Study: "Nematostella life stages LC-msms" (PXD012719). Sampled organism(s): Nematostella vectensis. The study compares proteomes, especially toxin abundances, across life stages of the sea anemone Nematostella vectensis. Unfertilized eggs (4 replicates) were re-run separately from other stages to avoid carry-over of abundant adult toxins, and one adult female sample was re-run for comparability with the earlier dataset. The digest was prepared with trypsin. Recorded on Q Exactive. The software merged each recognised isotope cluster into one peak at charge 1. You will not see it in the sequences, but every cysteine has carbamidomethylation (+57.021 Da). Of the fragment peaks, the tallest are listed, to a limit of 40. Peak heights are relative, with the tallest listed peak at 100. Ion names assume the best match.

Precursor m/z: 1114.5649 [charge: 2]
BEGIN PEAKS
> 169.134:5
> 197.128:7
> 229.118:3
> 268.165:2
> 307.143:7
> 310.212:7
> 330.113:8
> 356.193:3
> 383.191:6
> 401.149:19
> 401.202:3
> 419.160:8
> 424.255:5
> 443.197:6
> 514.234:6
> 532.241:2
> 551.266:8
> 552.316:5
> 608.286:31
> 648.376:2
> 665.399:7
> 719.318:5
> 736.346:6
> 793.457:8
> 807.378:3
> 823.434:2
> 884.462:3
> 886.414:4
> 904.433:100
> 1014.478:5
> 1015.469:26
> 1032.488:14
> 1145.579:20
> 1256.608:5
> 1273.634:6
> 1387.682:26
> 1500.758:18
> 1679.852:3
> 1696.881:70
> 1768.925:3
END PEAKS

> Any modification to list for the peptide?
None to report.

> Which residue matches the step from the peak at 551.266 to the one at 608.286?
Subtraction gives 57.020, which matches the residue mass of glycine (G) (57.021).

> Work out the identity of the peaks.
* 307.143 = y2+ +CK
* 551.266 = y4+ +PF
* 608.286 = y5+ +G
* 736.346 = y6+ +Q
* 807.378 = y7+ +A
* 904.433 = y8+ +P
* 1032.488 = y9+ +Q
* 1145.579 = y10+ +I
* 1273.634 = y11+ +Q
* 1387.682 = y12+ +N
* 1500.758 = y13+ +L
* 1696.881 = y15+ +PV
* 884.462 = y16++ +A
* 229.118 = b2+ +ID
* 532.241 = b5+ +MTA
* 719.318 = y6-NH3+
* 1015.469 = y9-NH3+
* 1256.608 = y11-NH3+
* 1679.852 = y15-NH3+
* 443.197 = b4-H2O+
* 514.234 = b5-H2O+
* 823.434 = b8-H2O+
* 169.134 = PV-CO internal
* 197.128 = PV internal
* 268.165 = APV internal
* 310.212 = PVL internal
* 356.193 = LNQ internal
* 419.160 = DMTA internal
* 424.255 = PVLN internal
* 552.316 = PVLNQ internal
* 665.399 = PVLNQI internal

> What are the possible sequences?
IDMTAPVLNQIQPAQGPFCK
Reliability: 99%

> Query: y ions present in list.
y2, y4, y5, y6, y7, y8, y9, y10, y11, y12, y13, y15 and y16.